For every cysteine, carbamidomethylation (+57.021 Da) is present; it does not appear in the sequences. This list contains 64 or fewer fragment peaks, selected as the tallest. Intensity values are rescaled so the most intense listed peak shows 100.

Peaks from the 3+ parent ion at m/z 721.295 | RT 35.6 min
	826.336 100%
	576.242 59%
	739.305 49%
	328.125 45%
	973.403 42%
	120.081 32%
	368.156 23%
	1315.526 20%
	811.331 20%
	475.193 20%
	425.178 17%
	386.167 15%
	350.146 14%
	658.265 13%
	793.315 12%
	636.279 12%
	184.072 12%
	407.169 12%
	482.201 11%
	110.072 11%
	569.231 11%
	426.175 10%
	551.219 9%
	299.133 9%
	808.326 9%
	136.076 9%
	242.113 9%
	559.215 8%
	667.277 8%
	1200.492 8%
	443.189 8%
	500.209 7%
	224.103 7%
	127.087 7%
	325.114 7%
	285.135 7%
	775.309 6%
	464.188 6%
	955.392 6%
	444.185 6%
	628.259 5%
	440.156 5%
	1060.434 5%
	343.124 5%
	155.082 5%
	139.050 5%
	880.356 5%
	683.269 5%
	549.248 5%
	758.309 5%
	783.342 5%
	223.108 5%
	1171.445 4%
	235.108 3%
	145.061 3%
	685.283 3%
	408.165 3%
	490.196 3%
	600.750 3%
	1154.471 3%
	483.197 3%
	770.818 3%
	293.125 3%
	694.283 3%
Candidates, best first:
1. GSGPSGGSGGGAN(+0.98)GTSFSYTFHGD	confident, 98%
Elemental formula: C90H124N26O37 | Share of listed intensity explained: 79% | Bonds covered: 14 of 23 | Taxon: Homo sapiens | Measured neutral mass: 2160.863 Da | Order not fixed by the main ion series: G1-S2, G3-P4, S8-G11, N13-T15, H22-D24
Peaks accounted for:
110.072 immonium H
120.081 immonium F
127.087 internal GP-CO
136.076 immonium Y
145.061 b2+
155.082 internal GP
184.072 b3-H2O+
224.103 internal SGP-H2O
235.108 internal SF
242.113 internal SGP
285.135 internal FH
299.133 b4+
328.125 y3+
368.156 b5-H2O+
386.167 b5+
425.178 b6-H2O+
443.189 b6+
475.193 y4+
482.201 b7-H2O+
500.209 b7+
549.248 internal YTFH
569.231 b8-H2O+
576.242 y5+
600.750 y11-H2O++
658.265 y12-H2O++
667.277 y12++
683.269 b10-H2O+
694.283 y13-NH3++
739.305 y6+
758.309 b11+
808.326 y7-H2O+
811.331 b12-H2O+
826.336 y7+
955.392 y8-H2O+
973.403 y8+
1060.434 y9+
1200.492 y11-H2O+
1315.526 y12-H2O+

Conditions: Species of origin: Homo sapiens. Frag. method: HCD.